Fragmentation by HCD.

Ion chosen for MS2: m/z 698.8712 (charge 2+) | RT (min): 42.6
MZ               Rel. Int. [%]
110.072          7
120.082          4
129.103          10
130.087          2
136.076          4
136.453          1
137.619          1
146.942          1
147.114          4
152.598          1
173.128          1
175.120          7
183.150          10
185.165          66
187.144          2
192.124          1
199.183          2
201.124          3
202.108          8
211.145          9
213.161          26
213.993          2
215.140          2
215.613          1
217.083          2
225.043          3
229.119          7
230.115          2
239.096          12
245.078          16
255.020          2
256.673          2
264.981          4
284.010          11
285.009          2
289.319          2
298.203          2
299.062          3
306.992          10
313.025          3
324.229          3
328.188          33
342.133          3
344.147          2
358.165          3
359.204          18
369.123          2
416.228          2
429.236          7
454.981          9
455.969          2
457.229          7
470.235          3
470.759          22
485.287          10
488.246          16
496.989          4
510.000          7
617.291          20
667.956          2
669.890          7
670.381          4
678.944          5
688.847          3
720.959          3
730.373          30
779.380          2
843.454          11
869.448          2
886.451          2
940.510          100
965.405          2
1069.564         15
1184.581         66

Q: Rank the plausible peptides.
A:
1. VIDEPIIEEPSR 99%

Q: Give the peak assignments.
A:
  175.120 y1
  183.150 PI-CO internal
  185.165 a2
  201.124 ID-CO internal
  211.145 PI internal
  213.161 b2
  217.083 DE-CO internal
  229.119 ID internal
  245.078 DE internal
  324.229 PII internal
  328.188 b3
  359.204 y3
  429.236 a4
  457.229 b4
  470.235 y4-H2O
  470.759 y8²⁺
  488.246 y4
  617.291 y5
  730.373 y6
  843.454 y7
  940.510 y8
  1069.564 y9
  1184.581 y10

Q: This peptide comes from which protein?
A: Double-strand-break repair protein rad21 homolog (RAD21, O60216), residues 439 to 450.

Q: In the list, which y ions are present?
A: y1, y3, y4, y5, y6, y7, y8, y9 and y10.